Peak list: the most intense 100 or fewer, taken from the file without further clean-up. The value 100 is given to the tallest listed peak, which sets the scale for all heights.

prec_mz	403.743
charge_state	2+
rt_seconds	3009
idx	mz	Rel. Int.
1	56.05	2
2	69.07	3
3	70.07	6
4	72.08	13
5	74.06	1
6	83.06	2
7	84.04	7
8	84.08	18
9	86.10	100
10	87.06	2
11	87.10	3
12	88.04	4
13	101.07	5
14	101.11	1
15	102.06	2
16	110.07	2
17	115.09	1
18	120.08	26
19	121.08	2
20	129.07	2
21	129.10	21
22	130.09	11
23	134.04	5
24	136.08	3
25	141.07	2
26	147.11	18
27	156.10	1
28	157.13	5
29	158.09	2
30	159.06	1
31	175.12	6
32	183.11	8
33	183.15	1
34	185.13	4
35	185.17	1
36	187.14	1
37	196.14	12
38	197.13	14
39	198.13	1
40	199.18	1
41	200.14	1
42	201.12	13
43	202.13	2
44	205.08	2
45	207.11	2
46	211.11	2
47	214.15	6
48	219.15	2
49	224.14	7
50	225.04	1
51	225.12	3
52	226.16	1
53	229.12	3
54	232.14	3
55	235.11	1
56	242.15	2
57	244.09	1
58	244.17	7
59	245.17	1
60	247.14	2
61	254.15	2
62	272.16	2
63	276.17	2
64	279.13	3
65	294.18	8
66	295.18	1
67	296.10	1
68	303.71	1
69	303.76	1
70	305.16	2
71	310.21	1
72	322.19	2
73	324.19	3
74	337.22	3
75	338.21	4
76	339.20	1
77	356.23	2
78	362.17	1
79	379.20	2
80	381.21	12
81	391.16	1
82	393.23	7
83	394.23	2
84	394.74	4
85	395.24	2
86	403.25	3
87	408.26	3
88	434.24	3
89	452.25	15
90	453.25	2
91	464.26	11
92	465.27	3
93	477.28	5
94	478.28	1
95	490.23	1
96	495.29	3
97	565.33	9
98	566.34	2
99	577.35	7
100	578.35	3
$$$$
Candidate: QLLASFK
P(correct): 99%
Matched intensity: 60%
Cleavages seen: 5 of 6
Ion assignments: 147.11 is y1 +K, 294.18 is y2 +F, 381.21 is y3 +S, 452.25 is y4 +A, 565.33 is y5 +L, 242.15 is b2 +QL, 129.10 is y1-H2O, 130.09 is y1-NH3, 276.17 is y2-H2O, 434.24 is y4-H2O, 224.14 is b2-H2O, 225.12 is b2-NH3, 337.22 is b3-H2O, 338.21 is b3-NH3, 408.26 is b4-H2O, 495.29 is b5-H2O, 101.07 is a1, 214.15 is a2, 394.74 is precursor-H2O(2+), 157.13 is int LA-CO, 185.13 is int LA, 207.11 is int SF-CO, 235.11 is int SF, 254.15 is int LAS-H2O, 272.16 is int LAS, 84.04 is imm. Q-NH3, 84.08 is imm. K-NH3, 86.10 is imm. L/I, 101.11 is imm. K, 120.08 is imm. F, 87.10 is imm. L/I M+1, 121.08 is imm. F M+1, 295.18 is y2 M+1, 395.24 is precursor-H2O(2+) M+1, 453.25 is y4 M+1, 566.34 is y5 M+1

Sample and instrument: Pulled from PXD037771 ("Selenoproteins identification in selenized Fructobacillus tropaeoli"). Source organism: Fructobacillus tropaeoli. Sample details: strain: CRL 2034; material: cell-free extract; medium: MRSf; time: 24 h growth; extract: size-exclusion chromatography selenium peak fraction, trypsin digest. Proteins were proteolysed with trypsin. Instrument: Q Exactive HF, HCD.